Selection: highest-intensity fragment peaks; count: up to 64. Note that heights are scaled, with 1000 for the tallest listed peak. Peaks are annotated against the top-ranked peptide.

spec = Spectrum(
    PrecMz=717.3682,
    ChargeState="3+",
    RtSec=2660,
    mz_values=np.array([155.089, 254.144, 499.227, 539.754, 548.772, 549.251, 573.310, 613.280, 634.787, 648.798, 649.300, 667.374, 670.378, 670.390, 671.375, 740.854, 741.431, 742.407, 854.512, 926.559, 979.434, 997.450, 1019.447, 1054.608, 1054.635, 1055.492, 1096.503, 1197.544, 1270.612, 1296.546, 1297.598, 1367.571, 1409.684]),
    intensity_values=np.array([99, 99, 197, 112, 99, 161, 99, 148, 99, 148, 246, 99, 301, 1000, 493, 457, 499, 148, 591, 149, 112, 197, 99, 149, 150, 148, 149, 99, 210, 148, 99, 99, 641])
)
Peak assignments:
499.227	b10^2+
539.754	b11-H2O^2+
613.280	b12^2+
648.798	b13^2+
670.390	y6
740.854	b15^2+
741.431	y7
854.512	y8
979.434	b10-H2O
997.450	b10
1054.608	y10
1096.503	b11
1409.684	b14
Matches:
* GPLDHDGFSAVEAIAPGVIER (confidence 90%)
Mods: none | Chemical formula: C95H148N26O31 | Calculated monoisotopic mass: 2149.0804 Da | Error: +1.1 ppm | Share of listed intensity explained: 58% | Backbone bonds with an ion: 6 of 20 | Protein match: ATP synthase subunit alpha (atpA, P0ABB2) | Protein positions: 119-139

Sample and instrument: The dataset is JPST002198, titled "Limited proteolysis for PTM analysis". Protease: trypsin. The instrument used was TripleTOF 5600.